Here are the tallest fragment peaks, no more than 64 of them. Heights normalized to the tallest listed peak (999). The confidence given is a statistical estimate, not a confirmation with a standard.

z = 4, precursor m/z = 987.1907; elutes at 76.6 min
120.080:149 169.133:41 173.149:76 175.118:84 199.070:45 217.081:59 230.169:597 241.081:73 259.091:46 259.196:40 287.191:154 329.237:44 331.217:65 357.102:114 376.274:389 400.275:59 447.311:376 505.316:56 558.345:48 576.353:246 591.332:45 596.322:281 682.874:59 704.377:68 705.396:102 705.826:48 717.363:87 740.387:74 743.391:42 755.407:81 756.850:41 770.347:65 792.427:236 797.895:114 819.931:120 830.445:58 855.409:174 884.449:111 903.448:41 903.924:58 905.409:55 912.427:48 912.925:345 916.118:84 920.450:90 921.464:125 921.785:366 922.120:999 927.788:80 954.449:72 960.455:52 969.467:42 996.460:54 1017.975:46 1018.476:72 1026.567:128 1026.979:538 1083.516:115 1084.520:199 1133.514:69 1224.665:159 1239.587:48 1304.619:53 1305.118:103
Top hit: (+229.16)-TTGSGATDSK(+229.16)DDDDIDLFGS(+79.97)DDEEESEEAK(+229.16) (firm)
Theoretical neutral mass: 3944.7304 Da
Mass error: +0.8 ppm
Share of listed intensity explained: 51%
Bonds covered: 17 of 29
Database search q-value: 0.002
Protein: Elongation factor 1-beta (EEF1B2, P24534)
Location: 87-116
Organism: Homo sapiens
Peptide ends: one end was not made by the enzyme
Residues whose order the peaks leave open: T2-A6, T7-D8, S9-K10, F18-E24
Explained peaks:
230.169 cleaved tag
1026.979 b16++
376.274 y1+
447.311 y2+
912.925 b14++
576.353 y3+
792.427 y5+
855.409 b13++
120.080 imm F
921.464 y6+
1083.516 b17++
797.895 b12++
705.396 y4+
920.450 b8+
740.387 b11++
241.081 int. EE-H2O
1018.476 b16-NH3++
704.377 b6+
331.217 b1+
217.081 int. TD
682.874 b10++
903.924 b14-H2O++
960.455 b15-H2O++
558.345 y3-H2O+
259.091 int. EE
1017.975 b16-H2O++
199.070 int. TD-H2O
969.467 b15++

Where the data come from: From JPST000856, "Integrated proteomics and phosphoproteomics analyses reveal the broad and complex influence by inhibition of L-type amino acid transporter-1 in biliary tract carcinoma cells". The biological material was derived from Homo sapiens. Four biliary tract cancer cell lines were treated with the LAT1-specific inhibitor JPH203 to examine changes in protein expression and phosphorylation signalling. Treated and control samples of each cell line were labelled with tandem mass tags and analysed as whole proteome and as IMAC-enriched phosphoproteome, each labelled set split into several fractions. Recorded for this sample: strain: HuCCT1; material: biliary tract cancer cells; extract: IMAC phosphopeptide enrichment. The proteins underwent trypsin digestion. The experiment used Q Exactive as its mass spectrometer.